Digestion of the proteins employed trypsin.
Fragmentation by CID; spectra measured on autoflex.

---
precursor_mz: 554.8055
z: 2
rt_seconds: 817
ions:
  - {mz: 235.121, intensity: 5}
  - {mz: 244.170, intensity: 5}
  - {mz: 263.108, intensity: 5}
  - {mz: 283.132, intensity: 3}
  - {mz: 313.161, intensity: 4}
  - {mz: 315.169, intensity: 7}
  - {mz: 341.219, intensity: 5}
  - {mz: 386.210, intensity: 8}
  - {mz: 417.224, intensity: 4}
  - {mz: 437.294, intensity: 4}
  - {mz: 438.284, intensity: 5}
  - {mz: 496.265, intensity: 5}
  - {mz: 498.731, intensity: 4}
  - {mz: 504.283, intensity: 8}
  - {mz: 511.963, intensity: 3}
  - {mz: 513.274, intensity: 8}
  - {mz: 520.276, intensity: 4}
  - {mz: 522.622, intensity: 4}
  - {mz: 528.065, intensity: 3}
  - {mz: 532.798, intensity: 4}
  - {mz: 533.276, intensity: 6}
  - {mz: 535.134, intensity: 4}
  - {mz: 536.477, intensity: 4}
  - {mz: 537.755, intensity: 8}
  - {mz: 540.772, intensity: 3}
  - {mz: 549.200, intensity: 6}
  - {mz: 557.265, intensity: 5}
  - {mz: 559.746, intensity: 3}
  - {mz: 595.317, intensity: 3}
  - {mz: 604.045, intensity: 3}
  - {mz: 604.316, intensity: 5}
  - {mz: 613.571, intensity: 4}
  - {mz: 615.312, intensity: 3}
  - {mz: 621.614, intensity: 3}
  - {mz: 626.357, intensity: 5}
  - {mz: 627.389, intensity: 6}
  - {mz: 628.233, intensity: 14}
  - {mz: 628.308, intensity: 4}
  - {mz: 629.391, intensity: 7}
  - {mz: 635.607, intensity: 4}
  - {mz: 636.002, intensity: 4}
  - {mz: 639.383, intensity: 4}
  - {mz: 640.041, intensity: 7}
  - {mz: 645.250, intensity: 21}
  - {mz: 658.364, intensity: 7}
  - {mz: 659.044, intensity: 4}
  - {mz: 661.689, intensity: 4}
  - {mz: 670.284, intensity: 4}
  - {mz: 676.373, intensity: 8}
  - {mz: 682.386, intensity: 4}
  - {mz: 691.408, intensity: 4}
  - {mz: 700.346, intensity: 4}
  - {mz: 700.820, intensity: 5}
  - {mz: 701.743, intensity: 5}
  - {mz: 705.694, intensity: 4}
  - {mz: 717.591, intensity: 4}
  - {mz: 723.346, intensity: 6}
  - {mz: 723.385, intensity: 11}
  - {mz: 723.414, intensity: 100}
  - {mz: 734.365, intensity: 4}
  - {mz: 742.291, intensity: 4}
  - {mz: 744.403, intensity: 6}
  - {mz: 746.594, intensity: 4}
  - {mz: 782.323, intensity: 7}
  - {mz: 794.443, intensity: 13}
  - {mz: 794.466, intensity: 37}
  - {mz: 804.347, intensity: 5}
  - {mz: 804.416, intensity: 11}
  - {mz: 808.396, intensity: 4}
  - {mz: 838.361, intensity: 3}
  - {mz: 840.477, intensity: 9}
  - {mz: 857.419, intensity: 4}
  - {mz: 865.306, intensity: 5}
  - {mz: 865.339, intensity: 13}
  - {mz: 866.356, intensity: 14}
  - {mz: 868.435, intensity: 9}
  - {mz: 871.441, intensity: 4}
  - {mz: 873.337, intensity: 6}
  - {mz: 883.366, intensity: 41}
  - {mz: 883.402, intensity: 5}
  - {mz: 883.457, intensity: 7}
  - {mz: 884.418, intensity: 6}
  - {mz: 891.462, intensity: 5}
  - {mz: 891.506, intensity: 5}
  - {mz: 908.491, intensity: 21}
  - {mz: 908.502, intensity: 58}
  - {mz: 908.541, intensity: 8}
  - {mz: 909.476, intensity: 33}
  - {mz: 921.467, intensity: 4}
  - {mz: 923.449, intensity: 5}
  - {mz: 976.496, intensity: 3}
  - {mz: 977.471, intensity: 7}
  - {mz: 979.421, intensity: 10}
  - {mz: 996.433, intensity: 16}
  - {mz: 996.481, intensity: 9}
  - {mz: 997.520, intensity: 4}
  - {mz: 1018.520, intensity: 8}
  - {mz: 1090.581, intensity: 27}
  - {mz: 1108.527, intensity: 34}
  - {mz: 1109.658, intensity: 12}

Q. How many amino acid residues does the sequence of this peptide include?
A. Residue count: 11.

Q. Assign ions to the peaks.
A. 723.41 y7; 908.49 y9; 794.44 y8; 386.21 b4; 504.28 y10^2+; 513.27 y5; 315.17 b3; 891.46 y9-NH3; 626.36 y6

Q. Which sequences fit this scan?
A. TVNAPLHAGTK
Confidence in the match: 99%
Other possibilities: none found

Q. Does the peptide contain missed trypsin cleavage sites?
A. No missed sites.

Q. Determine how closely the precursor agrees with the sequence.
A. Calculated m/z: 554.8091; error: -6.5 ppm.